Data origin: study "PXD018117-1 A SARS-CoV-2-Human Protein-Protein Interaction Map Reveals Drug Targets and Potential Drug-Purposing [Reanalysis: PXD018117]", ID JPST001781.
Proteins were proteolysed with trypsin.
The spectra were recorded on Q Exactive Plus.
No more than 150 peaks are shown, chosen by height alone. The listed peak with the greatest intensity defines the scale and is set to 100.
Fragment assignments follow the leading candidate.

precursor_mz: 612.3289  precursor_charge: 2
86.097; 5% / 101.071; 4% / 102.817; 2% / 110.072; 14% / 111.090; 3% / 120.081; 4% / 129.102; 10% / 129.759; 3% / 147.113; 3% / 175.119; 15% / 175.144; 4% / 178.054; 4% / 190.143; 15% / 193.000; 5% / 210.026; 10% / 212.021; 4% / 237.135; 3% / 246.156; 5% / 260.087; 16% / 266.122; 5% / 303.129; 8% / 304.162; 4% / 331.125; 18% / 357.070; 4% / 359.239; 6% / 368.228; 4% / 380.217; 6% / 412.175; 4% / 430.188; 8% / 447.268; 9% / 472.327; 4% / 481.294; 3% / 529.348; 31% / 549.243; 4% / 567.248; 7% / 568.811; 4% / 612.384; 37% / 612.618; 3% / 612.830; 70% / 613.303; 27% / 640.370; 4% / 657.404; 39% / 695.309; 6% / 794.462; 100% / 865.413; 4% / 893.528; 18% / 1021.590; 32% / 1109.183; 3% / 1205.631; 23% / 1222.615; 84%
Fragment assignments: y1 +R 175.119 | y2 +A 246.156 | y3 +I 359.239 | y4 +I 472.327 | y5 +G 529.348 | y6 +Q 657.404 | y7 +H 794.462 | y8 +V 893.528 | y8²⁺ 447.268 | y10 +GA 1021.590 | y11²⁺ +D 568.811 | b3 +SDG 260.087 | b4 +A 331.125 | b5 +V 430.188 | b6 +H 567.248 | b7 +Q 695.309 | b9 +GI 865.413 | y6-NH3 640.370 | b6-H2O 549.243 | a4 303.129 | int(VH) 237.135 | int(HQ) 266.122 | L/I immonium 86.097 | Q immonium 101.071 | H immonium 110.072
Plausible peptides:
1) SDGAVHQGIIAR (confidence 0.99)
PTMs: none; Formula: C51H86N18O17; Intensity explained: 52%; Observed mass: 1222.643 Da